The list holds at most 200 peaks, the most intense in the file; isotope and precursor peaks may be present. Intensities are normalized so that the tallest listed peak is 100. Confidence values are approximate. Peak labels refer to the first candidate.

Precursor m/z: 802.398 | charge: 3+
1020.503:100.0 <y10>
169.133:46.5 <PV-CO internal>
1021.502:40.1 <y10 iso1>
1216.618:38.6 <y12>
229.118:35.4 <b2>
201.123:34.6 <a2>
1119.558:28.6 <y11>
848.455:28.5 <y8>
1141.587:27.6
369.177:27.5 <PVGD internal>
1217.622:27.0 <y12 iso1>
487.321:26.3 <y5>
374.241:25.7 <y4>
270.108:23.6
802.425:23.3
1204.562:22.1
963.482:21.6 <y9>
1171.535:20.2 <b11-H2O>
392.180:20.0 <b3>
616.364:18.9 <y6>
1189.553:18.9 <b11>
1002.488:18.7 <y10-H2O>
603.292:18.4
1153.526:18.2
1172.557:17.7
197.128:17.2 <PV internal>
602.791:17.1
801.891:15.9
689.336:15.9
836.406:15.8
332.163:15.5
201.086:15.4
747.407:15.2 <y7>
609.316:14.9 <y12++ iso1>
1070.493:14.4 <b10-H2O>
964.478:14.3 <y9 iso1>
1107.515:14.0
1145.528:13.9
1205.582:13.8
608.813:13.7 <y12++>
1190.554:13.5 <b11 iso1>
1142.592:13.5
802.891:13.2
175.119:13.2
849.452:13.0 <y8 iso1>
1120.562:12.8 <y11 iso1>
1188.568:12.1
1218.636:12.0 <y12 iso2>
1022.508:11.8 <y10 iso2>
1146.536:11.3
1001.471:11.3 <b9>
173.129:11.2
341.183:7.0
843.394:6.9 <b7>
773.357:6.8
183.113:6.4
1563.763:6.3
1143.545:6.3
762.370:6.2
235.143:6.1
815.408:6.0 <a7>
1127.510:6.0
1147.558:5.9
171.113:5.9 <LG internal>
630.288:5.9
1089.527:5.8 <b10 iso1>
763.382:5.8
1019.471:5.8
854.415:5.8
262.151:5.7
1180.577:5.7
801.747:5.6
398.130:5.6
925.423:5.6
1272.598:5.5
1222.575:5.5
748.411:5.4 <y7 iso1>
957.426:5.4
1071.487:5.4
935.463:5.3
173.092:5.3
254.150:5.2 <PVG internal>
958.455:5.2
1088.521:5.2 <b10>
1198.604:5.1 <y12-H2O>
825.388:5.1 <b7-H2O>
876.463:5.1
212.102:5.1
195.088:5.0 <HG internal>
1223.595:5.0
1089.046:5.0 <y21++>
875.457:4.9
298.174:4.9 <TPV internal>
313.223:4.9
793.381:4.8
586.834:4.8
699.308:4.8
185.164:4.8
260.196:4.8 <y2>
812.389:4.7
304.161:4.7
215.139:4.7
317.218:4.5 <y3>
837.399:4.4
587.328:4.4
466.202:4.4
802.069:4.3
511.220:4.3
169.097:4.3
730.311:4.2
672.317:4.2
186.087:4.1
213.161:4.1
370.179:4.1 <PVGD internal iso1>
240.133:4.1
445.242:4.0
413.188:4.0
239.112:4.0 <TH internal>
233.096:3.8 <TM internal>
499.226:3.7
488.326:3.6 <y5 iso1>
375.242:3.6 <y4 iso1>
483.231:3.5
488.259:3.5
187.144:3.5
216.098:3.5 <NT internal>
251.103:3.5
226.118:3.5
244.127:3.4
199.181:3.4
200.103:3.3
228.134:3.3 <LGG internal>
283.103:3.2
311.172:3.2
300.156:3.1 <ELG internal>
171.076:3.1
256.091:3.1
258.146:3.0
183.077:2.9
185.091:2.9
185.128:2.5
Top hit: IDYVNTHGTSTPVGDTMELGGIK (confidence 90%)
Matched intensity: 56%
Species: Phaeocystis antarctica
Precursor neutral mass: 2404.172 Da

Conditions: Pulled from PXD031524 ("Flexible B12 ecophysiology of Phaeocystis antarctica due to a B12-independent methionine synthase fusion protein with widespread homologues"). Source species: Phaeocystis antarctica. Proteolysis was carried out with trypsin. Instrument for these spectra: Q Exactive.